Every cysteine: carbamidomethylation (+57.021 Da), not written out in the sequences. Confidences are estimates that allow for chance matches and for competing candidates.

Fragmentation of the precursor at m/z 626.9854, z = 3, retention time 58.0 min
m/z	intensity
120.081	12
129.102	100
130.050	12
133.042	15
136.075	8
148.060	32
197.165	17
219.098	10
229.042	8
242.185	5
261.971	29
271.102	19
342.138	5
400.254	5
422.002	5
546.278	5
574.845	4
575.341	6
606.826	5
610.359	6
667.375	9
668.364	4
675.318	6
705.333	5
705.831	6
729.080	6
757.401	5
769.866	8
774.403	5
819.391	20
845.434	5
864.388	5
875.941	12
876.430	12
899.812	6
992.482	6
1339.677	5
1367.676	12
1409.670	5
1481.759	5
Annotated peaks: 271.102 y2; 342.138 y3; 1409.670 y11; 705.333 y11++; 769.866 y12++; 819.391 y13++; 875.941 y14++; 242.185 b2; 136.075 imm Y; 705.831 y11++ iso1
Leading candidate: KIVESYQIRYWAAHD
Match probability: 90%
Could also be: n/a
Mods: none | Formula: C87H127N23O24 | Calculated monoisotopic mass: 1877.9424 Da | Precursor mass error: -4.3 ppm | Explained intensity: 21% | Bonds covered: 6 of 14 | Order taken from the database: S5-A12, H14-D15

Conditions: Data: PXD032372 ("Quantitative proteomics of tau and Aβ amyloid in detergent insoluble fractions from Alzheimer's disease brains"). The biological material was derived from Homo sapiens. Sample details: material: frontal cortex; clinical group: Alzheimer's disease. Enzyme: Lys-N. Instrument: Orbitrap Eclipse (fragmentation by HCD).